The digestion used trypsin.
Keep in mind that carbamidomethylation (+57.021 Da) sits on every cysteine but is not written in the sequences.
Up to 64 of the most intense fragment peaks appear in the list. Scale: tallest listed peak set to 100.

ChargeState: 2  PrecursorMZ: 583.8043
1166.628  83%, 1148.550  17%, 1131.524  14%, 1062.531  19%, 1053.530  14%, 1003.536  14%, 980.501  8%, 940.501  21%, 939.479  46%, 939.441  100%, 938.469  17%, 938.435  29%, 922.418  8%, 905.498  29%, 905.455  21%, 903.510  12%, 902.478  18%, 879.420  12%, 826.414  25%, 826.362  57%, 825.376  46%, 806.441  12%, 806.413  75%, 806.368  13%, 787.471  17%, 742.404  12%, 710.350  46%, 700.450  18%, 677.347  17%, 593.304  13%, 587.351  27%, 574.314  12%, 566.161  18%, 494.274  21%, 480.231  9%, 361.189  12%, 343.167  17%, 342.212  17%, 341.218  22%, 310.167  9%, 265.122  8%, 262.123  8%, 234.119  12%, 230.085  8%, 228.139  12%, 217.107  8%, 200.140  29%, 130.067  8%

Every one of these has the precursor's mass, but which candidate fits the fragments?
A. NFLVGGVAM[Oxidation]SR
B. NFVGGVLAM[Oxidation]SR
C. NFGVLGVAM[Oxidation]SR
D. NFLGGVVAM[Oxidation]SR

Candidate B. Looking at matched b and y ions, we get 4 for A, 7 for B, 4 for C and 4 for D.

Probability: 98%
Peak assignments: a2 = 234.119 | b2 = 262.123 | b3 = 361.189 | y4 = 480.231 | y5 = 593.304 | y8 = 806.413 | b9 = 905.455 | y9 = 905.498
Probably co-isolated: NLIDTDTFAR, charge 2, m/z 583.30; its peaks: b3 = 341.218 | y4 = 494.274 | y6 = 710.350 | y7 = 825.376 | y8 = 938.469